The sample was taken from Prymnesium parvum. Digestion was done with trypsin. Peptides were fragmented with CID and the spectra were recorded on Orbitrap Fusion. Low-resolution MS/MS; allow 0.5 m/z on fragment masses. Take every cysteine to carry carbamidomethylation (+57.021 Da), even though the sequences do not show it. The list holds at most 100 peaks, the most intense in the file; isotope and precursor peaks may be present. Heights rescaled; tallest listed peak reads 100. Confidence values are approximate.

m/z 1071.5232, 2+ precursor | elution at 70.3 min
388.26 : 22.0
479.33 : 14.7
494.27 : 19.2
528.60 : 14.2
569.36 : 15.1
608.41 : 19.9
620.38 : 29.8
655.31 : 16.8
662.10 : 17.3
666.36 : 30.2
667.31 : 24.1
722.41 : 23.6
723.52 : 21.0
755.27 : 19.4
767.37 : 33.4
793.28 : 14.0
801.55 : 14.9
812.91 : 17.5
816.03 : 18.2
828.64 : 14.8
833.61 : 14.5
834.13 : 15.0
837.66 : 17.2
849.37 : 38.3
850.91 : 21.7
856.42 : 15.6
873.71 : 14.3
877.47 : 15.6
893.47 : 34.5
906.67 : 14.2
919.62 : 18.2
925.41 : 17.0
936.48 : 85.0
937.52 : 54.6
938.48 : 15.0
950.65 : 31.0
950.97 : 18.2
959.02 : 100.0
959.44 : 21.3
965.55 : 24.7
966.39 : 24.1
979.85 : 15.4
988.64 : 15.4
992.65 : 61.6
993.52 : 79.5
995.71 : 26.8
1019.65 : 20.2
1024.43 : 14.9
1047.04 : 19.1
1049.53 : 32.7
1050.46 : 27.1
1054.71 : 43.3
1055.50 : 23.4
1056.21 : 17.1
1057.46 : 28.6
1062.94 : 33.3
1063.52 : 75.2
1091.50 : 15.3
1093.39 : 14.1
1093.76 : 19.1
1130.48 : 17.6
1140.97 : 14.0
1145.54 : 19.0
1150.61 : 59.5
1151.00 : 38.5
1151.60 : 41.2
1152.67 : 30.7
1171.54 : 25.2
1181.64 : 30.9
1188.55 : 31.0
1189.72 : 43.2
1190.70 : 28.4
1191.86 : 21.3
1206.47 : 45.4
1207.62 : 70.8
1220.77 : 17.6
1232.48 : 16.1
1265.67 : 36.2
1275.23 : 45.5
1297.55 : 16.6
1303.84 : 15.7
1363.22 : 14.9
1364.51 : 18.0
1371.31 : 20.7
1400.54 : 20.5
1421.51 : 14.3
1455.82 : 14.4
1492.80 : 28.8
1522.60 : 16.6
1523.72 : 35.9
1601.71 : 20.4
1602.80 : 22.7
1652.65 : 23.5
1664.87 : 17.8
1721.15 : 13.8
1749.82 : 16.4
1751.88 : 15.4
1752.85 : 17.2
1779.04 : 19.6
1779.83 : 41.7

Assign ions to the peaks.
620.38 y6 | 849.37 y8 | 936.48 y9 | 1049.53 y10 | 1150.61 y11 | 479.33 b4 | 608.41 b5 | 722.41 b6 | 893.47 b8 | 992.65 b9 | 1522.60 b14 | 1751.88 b17 | 1062.94 precursor-H2O++ | 937.52 y9 13C | 1050.46 y10 13C | 1752.85 b17 13C

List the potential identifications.
LIHDENGNVTISNDGATLMK
Confidence: 99%

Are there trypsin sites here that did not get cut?
No missed cleavages.